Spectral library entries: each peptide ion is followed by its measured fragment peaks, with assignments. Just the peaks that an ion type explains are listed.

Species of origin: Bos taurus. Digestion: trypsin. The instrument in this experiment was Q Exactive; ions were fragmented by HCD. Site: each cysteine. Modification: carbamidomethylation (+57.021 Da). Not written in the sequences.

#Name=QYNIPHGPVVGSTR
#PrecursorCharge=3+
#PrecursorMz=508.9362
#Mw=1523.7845
[772.432, 100] y8
[502.932, 75] parent-H2O(3+)
[420.223, 67] y4
[715.410, 57] y7
[389.145, 56] b3-NH3
[503.777, 54] y10(2+)
[494.769, 46] y10-H2O(2+)
[519.291, 45] y5
[455.251, 40] y9(2+)
[175.120, 32] y1
[501.246, 28] b4-H2O
[617.335, 18] y12(2+)
[618.348, 15] y6
[388.162, 14] b3-H2O
[792.388, 14] b7-H2O
[1006.552, 13] y10
[396.694, 13] b7-H2O(2+)
[275.102, 13] b2-NH3
[264.136, 12] a2
[368.184, 12] b6-H2O(2+)
$$$$
Confidence: 99%

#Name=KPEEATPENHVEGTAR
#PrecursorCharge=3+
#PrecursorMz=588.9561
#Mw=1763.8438
[583.281, 100] parent-NH3(3+)
[533.267, 79] y5
[632.344, 63] y6
[546.258, 52] y10-H2O(2+)
[818.877, 38] y15(2+)
[567.264, 38] b10(2+)
[1110.538, 30] y10 13C
[555.275, 27] b5
[1109.532, 26] y10
[226.159, 25] b2
[404.225, 23] y4
[656.321, 22] b6
[385.203, 21] y7(2+)
[175.120, 21] y1
[616.802, 20] b11(2+)
[442.219, 19] y8(2+)
[582.949, 18] parent-H2O(3+)
[882.419, 18] b8
[356.147, 15] internal-PEE
$$$$
Confidence: 99%

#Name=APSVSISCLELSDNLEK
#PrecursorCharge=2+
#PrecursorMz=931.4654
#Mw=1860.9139
[1307.613, 100] y11
[1507.733, 54] y13
[947.465, 30] y8
[705.339, 28] y6
[818.425, 28] y7
[1220.583, 27] y10
[1420.715, 25] y12
[256.129, 25] b3
[337.187, 24] b4-H2O
[327.203, 22] a4
[1060.557, 20] y9
[503.276, 19] y4
[355.195, 19] b4
[537.302, 18] b6-H2O
[238.118, 17] b3-H2O
[424.218, 16] b5-H2O
[169.097, 15] b2
[141.102, 14] a2
[1693.841, 13] y15
[276.155, 13] y2
[442.227, 13] b5
[922.948, 12] parent-NH3(2+)
[895.941, 11] y16(2+)
$$$$
Confidence: 99%